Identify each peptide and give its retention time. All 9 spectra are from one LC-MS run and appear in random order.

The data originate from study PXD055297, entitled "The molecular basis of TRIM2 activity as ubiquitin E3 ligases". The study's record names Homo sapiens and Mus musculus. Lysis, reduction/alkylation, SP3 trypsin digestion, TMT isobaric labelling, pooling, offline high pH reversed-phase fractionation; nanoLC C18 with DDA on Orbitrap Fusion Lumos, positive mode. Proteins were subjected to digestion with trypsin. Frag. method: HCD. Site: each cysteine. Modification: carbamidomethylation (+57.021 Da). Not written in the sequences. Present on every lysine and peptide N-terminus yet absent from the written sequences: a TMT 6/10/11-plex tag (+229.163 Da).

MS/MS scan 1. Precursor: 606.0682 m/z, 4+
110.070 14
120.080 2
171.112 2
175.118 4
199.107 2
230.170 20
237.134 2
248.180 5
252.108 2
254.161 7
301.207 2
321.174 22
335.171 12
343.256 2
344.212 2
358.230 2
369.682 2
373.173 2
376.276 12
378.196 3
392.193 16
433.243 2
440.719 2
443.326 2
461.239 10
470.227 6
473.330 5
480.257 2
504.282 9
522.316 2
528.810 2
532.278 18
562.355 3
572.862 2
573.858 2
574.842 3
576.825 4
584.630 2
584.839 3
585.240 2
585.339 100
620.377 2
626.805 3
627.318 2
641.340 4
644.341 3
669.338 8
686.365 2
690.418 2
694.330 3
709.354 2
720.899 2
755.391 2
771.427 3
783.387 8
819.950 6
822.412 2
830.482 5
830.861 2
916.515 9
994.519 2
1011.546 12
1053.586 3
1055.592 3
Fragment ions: y_1 (376.276), y_2 (562.355), y_3 (690.418), y_5 (916.515), y_7^2+ (585.339), y_10^2+ (720.899), y_11^2+ (771.427), y_12^2+ (819.950), b_1 (301.207), b_2 (461.239), b_3 (532.278), b_4 (669.338), b_4^2+ (335.171), b_5 (783.387), b_5^2+ (392.193), b_6^2+ (440.719), b_10^2+ (626.805), y_6-NH3 (1055.592), y_7-NH3^2+ (576.825), a_2 (433.243), a_3 (504.282), a_4 (641.340), a_5 (755.391), internal-PT-CO (171.112), internal-PT (199.107), internal-PR (254.161), internal-TGVD (373.173), internal-PTGVD (470.227), internal-PRPE (480.257), imm. H (110.070), cleaved tag (230.170)
Top candidate: ACAHNPTGVDPRPEQWK (high)
Elution time: 40.0 minutes

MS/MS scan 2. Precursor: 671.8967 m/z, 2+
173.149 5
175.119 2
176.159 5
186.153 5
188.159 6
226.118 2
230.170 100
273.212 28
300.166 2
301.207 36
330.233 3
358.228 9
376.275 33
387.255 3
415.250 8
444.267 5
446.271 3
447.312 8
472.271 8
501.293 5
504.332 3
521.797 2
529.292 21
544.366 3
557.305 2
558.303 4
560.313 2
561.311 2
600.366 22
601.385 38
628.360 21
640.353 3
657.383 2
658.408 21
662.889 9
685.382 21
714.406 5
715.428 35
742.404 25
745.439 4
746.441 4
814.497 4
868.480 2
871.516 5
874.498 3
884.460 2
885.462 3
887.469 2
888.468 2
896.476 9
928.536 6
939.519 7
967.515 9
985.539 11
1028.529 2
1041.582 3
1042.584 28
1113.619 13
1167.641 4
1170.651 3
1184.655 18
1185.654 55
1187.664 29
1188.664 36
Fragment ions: y_1 (376.275), y_2 (447.312), y_3 (504.332), y_4 (601.385), y_5 (658.408), y_6 (715.428), y_7 (814.497), y_8 (871.516), y_9 (928.536), y_11 (1042.584), y_11^2+ (521.797), b_1 (301.207), b_2 (358.228), b_3 (415.250), b_4 (472.271), b_5 (529.292), b_6 (628.360), b_7 (685.382), b_8 (742.404), b_10 (896.476), b_11 (967.515), a_1 (273.212), a_2 (330.233), a_3 (387.255), a_6 (600.366), a_7 (657.383), a_8 (714.406), a_10 (868.480), a_11 (939.519), p-H2O^2+ (662.889), internal-PGA (226.118), cleaved tag (230.170)
Top candidate: AGGGGVGGPGAK (high)
Elution time: 22.3 minutes

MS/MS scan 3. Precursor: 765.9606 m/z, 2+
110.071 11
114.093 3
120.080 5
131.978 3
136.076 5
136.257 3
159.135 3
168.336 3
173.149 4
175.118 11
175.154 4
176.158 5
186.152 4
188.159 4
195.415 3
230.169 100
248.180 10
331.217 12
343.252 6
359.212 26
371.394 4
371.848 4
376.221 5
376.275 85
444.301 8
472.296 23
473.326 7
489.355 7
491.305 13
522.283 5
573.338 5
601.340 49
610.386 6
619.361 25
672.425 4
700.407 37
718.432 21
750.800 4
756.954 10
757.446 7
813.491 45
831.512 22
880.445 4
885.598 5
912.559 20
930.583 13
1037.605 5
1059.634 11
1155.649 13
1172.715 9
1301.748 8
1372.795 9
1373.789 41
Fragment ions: y_1 (376.275), y_2 (491.305), y_3 (619.361), y_4 (718.432), y_5 (831.512), y_6 (930.583), y_7 (1059.634), y_8 (1172.715), b_1 (359.212), b_2 (472.296), b_3 (601.340), b_4 (700.407), b_5 (813.491), b_6 (912.559), b_8 (1155.649), a_1 (331.217), a_2 (444.301), a_3 (573.338), p-H2O^2+ (756.954), p-NH3^2+ (757.446), cleaved tag (230.169)
Top candidate: ELEVLVQDK (high)
Elution time: 69.9 minutes

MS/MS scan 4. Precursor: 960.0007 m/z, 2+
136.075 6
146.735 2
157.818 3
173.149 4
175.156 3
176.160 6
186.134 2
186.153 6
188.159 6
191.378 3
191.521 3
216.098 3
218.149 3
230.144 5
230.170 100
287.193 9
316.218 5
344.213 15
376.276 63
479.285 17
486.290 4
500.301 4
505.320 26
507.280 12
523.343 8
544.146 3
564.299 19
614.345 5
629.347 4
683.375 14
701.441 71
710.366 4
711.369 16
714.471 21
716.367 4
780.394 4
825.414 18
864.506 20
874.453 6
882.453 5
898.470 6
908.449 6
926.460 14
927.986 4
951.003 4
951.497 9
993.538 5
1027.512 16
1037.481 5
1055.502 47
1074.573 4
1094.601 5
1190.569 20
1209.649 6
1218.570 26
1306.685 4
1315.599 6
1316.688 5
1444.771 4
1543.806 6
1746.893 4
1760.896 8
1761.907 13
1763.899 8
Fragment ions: y_1 (376.276), y_2 (505.320), y_4 (701.441), y_5 (864.506), y_6 (993.538), y_7 (1094.601), b_1 (287.193), b_2 (344.213), b_3 (507.280), b_4 (564.299), b_5 (711.369), b_6 (825.414), b_7 (926.460), b_8 (1055.502), b_9 (1218.570), b_7-H2O (908.449), b_8-H2O (1037.481), a_2 (316.218), a_3 (479.285), a_5 (683.375), a_7 (898.470), a_8 (1027.512), a_9 (1190.569), p-H2O^2+ (951.003), p-NH3^2+ (951.497), internal-NT (216.098), imm. Y (136.075), cleaved tag (230.170)
Top candidate: GGYGFNTEYPVEK (high)
Elution time: 59.4 minutes

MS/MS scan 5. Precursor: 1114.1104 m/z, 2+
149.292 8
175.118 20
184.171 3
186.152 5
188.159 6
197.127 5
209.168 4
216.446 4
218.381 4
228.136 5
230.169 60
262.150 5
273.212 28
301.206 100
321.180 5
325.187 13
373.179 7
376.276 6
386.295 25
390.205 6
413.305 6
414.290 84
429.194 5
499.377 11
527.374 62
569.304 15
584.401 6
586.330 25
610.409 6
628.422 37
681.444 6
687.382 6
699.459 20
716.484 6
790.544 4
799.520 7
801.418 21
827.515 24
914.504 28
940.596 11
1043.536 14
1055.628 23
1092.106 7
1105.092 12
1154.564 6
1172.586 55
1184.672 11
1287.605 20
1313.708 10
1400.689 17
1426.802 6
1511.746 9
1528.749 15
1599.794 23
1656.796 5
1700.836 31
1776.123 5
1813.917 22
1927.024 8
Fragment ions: y_1 (175.118), y_2 (262.150), y_3 (390.205), y_5 (586.330), y_6 (687.382), y_8 (801.418), y_9 (914.504), y_10 (1043.536), y_11 (1172.586), y_12 (1287.605), y_13 (1400.689), y_14 (1528.749), y_15 (1599.794), y_16 (1700.836), y_17 (1813.917), y_18 (1927.024), b_1 (301.206), b_2 (414.290), b_3 (527.374), b_4 (628.422), b_5 (699.459), b_6 (827.515), b_7 (940.596), b_8 (1055.628), b_9 (1184.672), b_10 (1313.708), b_11 (1426.802), y_3-NH3 (373.179), y_5-NH3 (569.304), y_11-H2O (1154.564), y_14-NH3 (1511.746), b_4-H2O (610.409), b_5-H2O (681.444), a_1 (273.212), a_2 (386.295), a_3 (499.377), a_6 (799.520), p-H2O^2+ (1105.092), internal-PV (197.127), internal-PVQ (325.187), internal-EELG (429.194), cleaved tag (230.169)
Top candidate: AILTAQLDEELGGTPVQSR (high)
Elution time: 79.0 minutes

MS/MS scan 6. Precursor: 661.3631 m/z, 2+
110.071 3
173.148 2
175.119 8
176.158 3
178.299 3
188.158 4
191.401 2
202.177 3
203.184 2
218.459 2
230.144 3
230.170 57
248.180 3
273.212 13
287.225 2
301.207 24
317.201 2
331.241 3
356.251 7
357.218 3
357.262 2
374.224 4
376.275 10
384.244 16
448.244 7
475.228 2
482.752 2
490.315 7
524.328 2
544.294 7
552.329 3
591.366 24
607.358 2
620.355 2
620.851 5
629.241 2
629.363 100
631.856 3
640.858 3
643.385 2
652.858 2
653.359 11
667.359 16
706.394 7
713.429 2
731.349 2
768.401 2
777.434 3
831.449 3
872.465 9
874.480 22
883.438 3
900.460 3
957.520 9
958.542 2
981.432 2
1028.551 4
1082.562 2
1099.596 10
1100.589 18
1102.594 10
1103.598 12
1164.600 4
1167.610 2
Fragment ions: y_1 (376.275), y_2 (490.315), y_3 (591.366), y_4 (706.394), y_5 (777.434), y_6 (874.480), b_1 (301.207), b_2 (448.244), y_7-CH4SO (957.520), b_2-CH4SO (384.244), b_5-CH4SO (667.359), a_1 (273.212), p-CH4SO^2+ (629.363), cleaved tag (230.170)
Top candidate: AM(ox)PADTNK (high)
Elution time: 19.3 minutes

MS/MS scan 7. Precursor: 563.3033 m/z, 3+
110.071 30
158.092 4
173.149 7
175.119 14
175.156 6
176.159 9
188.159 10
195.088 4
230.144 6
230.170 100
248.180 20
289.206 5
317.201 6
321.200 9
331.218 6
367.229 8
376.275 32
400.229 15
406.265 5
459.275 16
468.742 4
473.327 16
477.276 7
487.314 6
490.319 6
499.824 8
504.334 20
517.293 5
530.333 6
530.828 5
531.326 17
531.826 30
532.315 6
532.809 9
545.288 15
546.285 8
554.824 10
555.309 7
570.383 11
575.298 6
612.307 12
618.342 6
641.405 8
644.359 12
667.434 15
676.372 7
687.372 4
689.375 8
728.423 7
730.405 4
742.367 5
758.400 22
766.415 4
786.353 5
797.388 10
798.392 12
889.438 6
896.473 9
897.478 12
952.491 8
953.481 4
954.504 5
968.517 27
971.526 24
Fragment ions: y_1 (376.275), y_2 (504.334), y_3^2+ (321.200), y_4 (728.423), y_5^2+ (400.229), b_1 (317.201), b_5 (545.288), b_6 (644.359), b_7 (758.400), b_8 (889.438), y_2-NH3 (487.314), a_1 (289.206), a_5 (517.293), a_7 (730.405), imm. H (110.071), cleaved tag (230.170)
Top candidate: SGGGGVNMASHQK (high)
Elution time: 20.7 minutes

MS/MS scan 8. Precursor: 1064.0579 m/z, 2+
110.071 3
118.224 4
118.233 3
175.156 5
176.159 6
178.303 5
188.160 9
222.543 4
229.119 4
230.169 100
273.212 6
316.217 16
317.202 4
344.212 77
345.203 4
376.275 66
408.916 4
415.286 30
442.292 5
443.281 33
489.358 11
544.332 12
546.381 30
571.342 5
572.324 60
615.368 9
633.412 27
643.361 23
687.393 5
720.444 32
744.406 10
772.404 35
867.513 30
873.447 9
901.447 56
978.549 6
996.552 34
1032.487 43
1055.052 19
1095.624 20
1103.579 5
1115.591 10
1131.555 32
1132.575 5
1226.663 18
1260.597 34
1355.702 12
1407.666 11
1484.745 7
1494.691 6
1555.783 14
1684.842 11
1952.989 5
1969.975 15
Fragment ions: y_1 (376.275), y_2 (489.358), y_3 (546.381), y_4 (633.412), y_5 (720.444), y_6 (867.513), y_7 (996.552), y_8 (1095.624), y_9 (1226.663), y_10 (1355.702), y_11 (1484.745), y_12 (1555.783), y_13 (1684.842), b_1 (344.212), b_2 (443.281), b_3 (572.324), b_4 (643.361), b_5 (772.404), b_6 (901.447), b_7 (1032.487), b_8 (1131.555), b_9 (1260.597), b_10 (1407.666), b_11 (1494.691), y_7-H2O (978.549), a_1 (316.217), a_2 (415.286), a_3 (544.332), a_4 (615.368), a_5 (744.406), a_6 (873.447), p-H2O^2+ (1055.052), internal-VQ(deam) (229.119), cleaved tag (230.169)
Top candidate: NVQ(deam)AEEMVEFSSGLK (high)
Elution time: 81.4 minutes

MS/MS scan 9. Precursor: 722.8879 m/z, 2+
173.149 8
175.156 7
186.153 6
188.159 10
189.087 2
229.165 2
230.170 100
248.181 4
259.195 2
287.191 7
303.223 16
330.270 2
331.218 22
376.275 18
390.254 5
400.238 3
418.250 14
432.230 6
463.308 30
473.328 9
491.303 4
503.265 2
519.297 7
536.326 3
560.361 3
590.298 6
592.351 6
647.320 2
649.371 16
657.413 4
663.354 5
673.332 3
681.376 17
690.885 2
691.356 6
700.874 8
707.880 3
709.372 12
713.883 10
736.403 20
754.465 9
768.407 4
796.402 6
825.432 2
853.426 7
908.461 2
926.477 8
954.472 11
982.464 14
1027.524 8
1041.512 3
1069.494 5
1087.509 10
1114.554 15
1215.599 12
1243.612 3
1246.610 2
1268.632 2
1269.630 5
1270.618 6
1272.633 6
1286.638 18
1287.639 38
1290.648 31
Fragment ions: y_1 (376.275), y_2 (463.308), y_3 (592.351), y_4 (649.371), y_5 (736.403), y_6 (926.477), y_7 (1027.524), y_8 (1114.554), b_1 (331.218), b_2 (418.250), b_3 (519.297), b_4 (709.372), b_5 (796.402), b_6 (853.426), b_7 (982.464), b_8 (1069.494), y_6-H2O (908.461), b_2-H2O (400.238), b_4-H2O (691.356), a_1 (303.223), a_2 (390.254), a_3 (491.303), a_4 (681.376), a_5 (768.407), a_6 (825.432), a_7 (954.472), p-H2O^2+ (713.883), cleaved tag (230.170)
Top candidate: TSTW(kyn)SGESK (fairly high)
Elution time: 23.9 minutes